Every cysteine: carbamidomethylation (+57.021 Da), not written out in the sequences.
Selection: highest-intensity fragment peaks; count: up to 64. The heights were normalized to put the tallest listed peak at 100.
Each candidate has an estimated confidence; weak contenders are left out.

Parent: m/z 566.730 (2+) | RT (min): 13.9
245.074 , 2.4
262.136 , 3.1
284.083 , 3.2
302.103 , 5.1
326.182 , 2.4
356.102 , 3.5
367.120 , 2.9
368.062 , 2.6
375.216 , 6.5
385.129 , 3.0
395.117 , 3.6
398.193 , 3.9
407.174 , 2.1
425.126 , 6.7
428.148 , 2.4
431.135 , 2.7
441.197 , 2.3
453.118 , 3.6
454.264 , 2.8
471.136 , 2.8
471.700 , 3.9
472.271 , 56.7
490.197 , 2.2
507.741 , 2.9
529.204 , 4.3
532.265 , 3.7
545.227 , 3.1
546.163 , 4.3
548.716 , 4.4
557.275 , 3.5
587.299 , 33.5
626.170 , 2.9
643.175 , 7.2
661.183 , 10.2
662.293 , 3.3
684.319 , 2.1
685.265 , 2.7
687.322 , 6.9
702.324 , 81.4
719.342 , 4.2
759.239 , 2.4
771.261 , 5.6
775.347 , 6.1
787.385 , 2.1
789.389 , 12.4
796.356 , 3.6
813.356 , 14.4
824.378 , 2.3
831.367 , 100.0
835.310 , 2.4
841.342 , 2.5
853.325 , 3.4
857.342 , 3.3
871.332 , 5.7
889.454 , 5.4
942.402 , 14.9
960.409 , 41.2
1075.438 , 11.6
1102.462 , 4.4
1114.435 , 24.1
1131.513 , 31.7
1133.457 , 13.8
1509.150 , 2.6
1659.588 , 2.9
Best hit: GDEEDDPLDK, 0.99
Formula: C45H69N11O23
Calculated mass: 1131.4568 Da
Explained intensity: 67%
Bond coverage: 8 of 9
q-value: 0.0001
Protein: ATPase AAA-type core domain-containing protein (PDIGIT_LOCUS15033, A0A9W4UWV2)
Position in protein: 423-432
Protein's organism: Periconia digitata
Measured neutral mass: 1131.445 Da
Assigned peaks:
- 262.136: y2 +DK
- 375.216: y3 +L
- 472.271: y4 +P
- 587.299: y5 +D
- 702.324: y6 +D
- 831.367: y7 +E
- 960.409: y8 +E
- 1075.438: y9 +D
- 302.103: b3 +GDE
- 431.135: b4 +E
- 546.163: b5 +D
- 661.183: b6 +D
- 871.332: b8 +PL
- 454.264: y4-H2O
- 684.319: y6-H2O
- 813.356: y7-H2O
- 407.174: y7-H2O(2+)
- 942.402: y8-H2O
- 471.700: y8-H2O(2+)
- 284.083: b3-H2O
- 643.175: b6-H2O
- 853.325: b8-H2O
- 245.074: int DE
- 441.197: int DDPL

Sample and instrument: Species of origin: Periconia digitata. The sample: strain: Y3 (CNCM I-4278); material: mycelium. The sample was digested using trypsin. These spectra were measured on timsTOF Pro.